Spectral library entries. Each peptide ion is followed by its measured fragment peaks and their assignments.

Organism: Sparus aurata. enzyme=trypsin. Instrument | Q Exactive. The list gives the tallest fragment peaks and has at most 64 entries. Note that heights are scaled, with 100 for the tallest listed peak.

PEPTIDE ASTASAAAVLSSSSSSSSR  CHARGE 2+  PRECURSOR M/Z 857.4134
129.10 <15> 130.09 <10> 141.07 <7>[b2-H2O] 144.33 <17> 147.11 <9>
148.60 <7> 159.08 <8>[b2] 175.12 <17>[y1] 196.45 <15> 226.73 <8>
226.80 <7> 242.11 <20>[b3-H2O] 242.15 <12>[int AAV] 244.09 <21> 258.14 <10>
275.17 <10> 282.89 <21> 301.15 <9>[int ASAA] 357.17 <29> 373.28 <8>
384.15 <12> 384.22 <10> 388.25 <13> 442.02 <23> 453.21 <13>
455.22 <9> 470.26 <16> 482.16 <8> 497.23 <8> 501.34 <11>
524.24 <15> 542.25 <10>[b7-H2O] 560.26 <9>[b7] 610.28 <13>[y6] 613.29 <15>[b8-H2O]
631.30 <10>[b8] 649.20 <9> 697.31 <17>[y7] 744.19 <8> 759.84 <10>
784.34 <33>[y8] 785.81 <18> 865.84 <9> 871.37 <50>[y9] 932.40 <8>
984.45 <100>[y10] 1083.52 <48>[y11] 1112.55 <9> 1154.56 <43>[y12] 1225.60 <52>[y13]
1296.63 <18>[y14] 1343.99 <8> 1383.66 <16>[y15] 1768.09 <18>
Certainty: 99%

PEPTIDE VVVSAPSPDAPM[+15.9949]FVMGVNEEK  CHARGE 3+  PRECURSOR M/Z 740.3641
157.10 <17> 159.08 <14> 159.09 <14> 169.10 <48> 169.13 <23>
171.15 <81>[a2] 173.13 <14> 175.12 <25> 183.11 <12> 185.09 <37>
187.11 <14> 197.13 <22> 199.14 <100>[b2] 201.12 <23> 204.13 <13>
212.10 <13> 213.09 <44> 215.14 <28> 216.10 <16> 228.13 <17>
240.13 <40> 244.09 <17> 245.09 <25> 258.14 <38>[y2-H2O] 261.15 <26>
268.16 <13> 276.15 <15>[y2] 284.12 <48>[int PDA] 297.15 <43> 298.21 <19>[b3]
299.06 <13> 325.18 <17> 339.20 <50> 357.21 <28>[int VVSA] 367.23 <17>[b4-H2O]
397.17 <25>[int PSPD] 408.22 <25> 438.27 <30>[b5-H2O] 440.73 <21> 450.20 <13>
468.21 <26>[int PSPDA] 519.24 <34>[y4] 539.26 <14> 648.80 <32>[y11++] 675.33 <65>[y6]
738.33 <13> 758.36 <20>[y14-CH4SO++] 790.36 <25>[y14++] 806.36 <58>[y7] 822.36 <17>
882.39 <13>[y16++] 905.44 <21>[y8] 921.43 <12> 930.52 <28> 961.96 <14>
1001.97 <13> 1009.52 <34> 1052.50 <25>[y9] 1068.50 <13> 1111.48 <38>
1225.53 <32> 1232.59 <33>[y11-CH4SO] 1296.59 <40>[y11] 1338.61 <13>
Certainty: 90%
Other contenders: VVVSAPSPDAPMFVM[+15.9949]GVNEEK 10%

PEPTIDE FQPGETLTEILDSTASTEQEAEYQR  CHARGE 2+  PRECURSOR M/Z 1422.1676
204.09 <9> 215.14 <5>[int TL] 256.13 <6> 259.11 <8>[b2-NH3] 276.13 <27>[b2]
284.12 <50>[int PGE] 288.12 <6>[int GET] 303.18 <14>[y2] 367.16 <25> 385.17 <32>[int PGET]
466.24 <35>[y3] 470.26 <13> 478.19 <8> 480.24 <23> 496.20 <7>
498.25 <27>[int PGETL] 548.26 <8> 581.29 <17> 595.28 <20>[y4] 599.30 <14>[int PGETLT]
660.30 <7>[b6] 666.32 <29>[y5] 692.32 <14> 710.33 <25> 728.34 <39>
755.37 <5>[b7-H2O] 773.38 <10>[b7] 795.36 <18>[y6] 813.43 <6> 823.41 <12>
841.43 <45> 874.43 <7>[b8] 906.39 <6>[y7-NH3] 923.42 <25>[y7] 954.51 <16>
985.46 <11>[y17++] 1003.47 <12>[b9] 1052.46 <22>[y8] 1069.54 <29> 1116.55 <14>[b10]
1153.51 <25>[y9] 1156.57 <6> 1240.54 <55>[y10] 1267.08 <6> 1275.59 <22>[y23-H2O++]
1284.60 <58>[y23++] 1311.57 <44>[y11] 1412.62 <30>[y12] 1482.64 <6>[y13-NH3] 1499.65 <78>[y13]
1597.66 <7>[y14-NH3] 1614.68 <87>[y14] 1669.72 <5> 1709.74 <8>[y15-H2O] 1727.76 <100>[y15]
1840.85 <54>[y16] 1951.88 <7>[y17-H2O] 1969.89 <32>[y17] 2053.92 <6>[y18-NH3] 2070.94 <48>[y18]
2184.02 <18>[y19] 2285.07 <11>[y20] 2568.19 <12>[y23] 2569.19 <22>[y23 iso1]
Certainty: 99%

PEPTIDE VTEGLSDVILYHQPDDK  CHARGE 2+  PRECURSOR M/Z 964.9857
144.33 <18> 147.11 <47>[y1] 173.13 <41>[a2] 175.12 <33> 183.11 <38>[b2-H2O]
185.13 <26> 187.07 <15>[int EG] 201.12 <70>[b2] 216.10 <15> 229.12 <16>
244.16 <23> 245.08 <25> 262.14 <62>[y2] 266.12 <24>[int HQ] 276.17 <36>
282.89 <15> 288.12 <31>[int TEG] 288.20 <27> 312.15 <20>[b3-H2O] 348.15 <19>
363.19 <16> 365.18 <17> 377.16 <17>[y3] 387.19 <32>[b4] 401.20 <15>[int TEGL]
407.23 <96> 417.73 <22> 429.19 <17>[int YHQ] 439.19 <18> 442.02 <19>
472.27 <21> 474.22 <100>[y4] 542.27 <29>[int LYHQ] 584.26 <20>[y5-H2O] 585.25 <32>[y5-NH3]
602.28 <21>[y5] 632.30 <27> 640.34 <21> 655.35 <24> 684.32 <23>[b7-H2O]
702.33 <26>[b7] 724.84 <44> 739.33 <64>[y6] 783.39 <18>[b8-H2O] 785.83 <15>
801.40 <16>[b8] 902.39 <66>[y7] 915.95 <14> 918.39 <21> 929.41 <17>
956.48 <16> 1015.48 <70>[y8] 1068.53 <30> 1098.58 <27> 1128.56 <54>[y9]
1227.63 <24>[y10] 1256.64 <15> 1342.66 <19>[y11] 1343.66 <21>[y11 iso1] 1427.53 <19>
1429.69 <53>[y12] 1430.69 <59>[y12 iso1] 1448.68 <51> 1600.79 <17>
Certainty: 99%